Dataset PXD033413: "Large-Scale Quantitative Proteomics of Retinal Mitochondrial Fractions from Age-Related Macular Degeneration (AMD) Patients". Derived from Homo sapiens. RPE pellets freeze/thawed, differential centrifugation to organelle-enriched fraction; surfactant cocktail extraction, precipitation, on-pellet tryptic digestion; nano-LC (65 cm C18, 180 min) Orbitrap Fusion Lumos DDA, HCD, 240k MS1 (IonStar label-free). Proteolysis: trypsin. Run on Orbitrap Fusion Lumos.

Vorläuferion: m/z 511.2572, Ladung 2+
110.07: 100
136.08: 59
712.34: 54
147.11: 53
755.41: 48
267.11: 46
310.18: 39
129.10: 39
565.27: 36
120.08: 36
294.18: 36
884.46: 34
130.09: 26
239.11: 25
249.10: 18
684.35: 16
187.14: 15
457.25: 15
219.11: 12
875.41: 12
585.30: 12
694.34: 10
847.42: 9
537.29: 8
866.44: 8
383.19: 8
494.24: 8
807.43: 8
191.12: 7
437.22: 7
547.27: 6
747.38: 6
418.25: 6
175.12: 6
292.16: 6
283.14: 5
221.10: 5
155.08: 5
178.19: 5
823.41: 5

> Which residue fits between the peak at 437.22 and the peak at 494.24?
Delta = 57.02; match: glycine (G) (residue mass 57.02).

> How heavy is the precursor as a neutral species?
The m/z less the proton mass (1.00728), all multiplied by 2, is 1020.500 Da.

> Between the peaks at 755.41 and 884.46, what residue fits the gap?
That is a gap of 129.05, so it matches glutamate (E) (residue mass 129.04).

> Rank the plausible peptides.
HEGLGAFYK (0.99)

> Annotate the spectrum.
| m/z | ion |
|---|---|
| 147.11 | y1 |
| 310.18 | y2 |
| 457.25 | y3 |
| 585.30 | y5 |
| 755.41 | y7 |
| 884.46 | y8 |
| 267.11 | b2 |
| 437.22 | b4 |
| 219.11 | b4^2 |
| 494.24 | b5 |
| 565.27 | b6 |
| 283.14 | b6^2 |
| 712.34 | b7 |
| 875.41 | b8 |
| 129.10 | y1-18 |
| 130.09 | y1-17 |
| 292.16 | y2-18 |
| 866.44 | y8-18 |
| 249.10 | b2-18 |
| 547.27 | b6-18 |
| 694.34 | b7-18 |
| 239.11 | a2 |
| 684.35 | a7 |
| 847.42 | a8 |
| 110.07 | imm. H |
| 120.08 | imm. F |
| 136.08 | imm. Y |

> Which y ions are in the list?
y1, y2, y3, y5, y7 and y8.

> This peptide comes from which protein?
Mitochondrial adenyl nucleotide antiporter SLC25A24 (SLC25A24, Q6NUK1), residues 337 to 345.

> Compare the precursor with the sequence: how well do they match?
The error is -3.0 ppm, given a calculated m/z of 511.2587.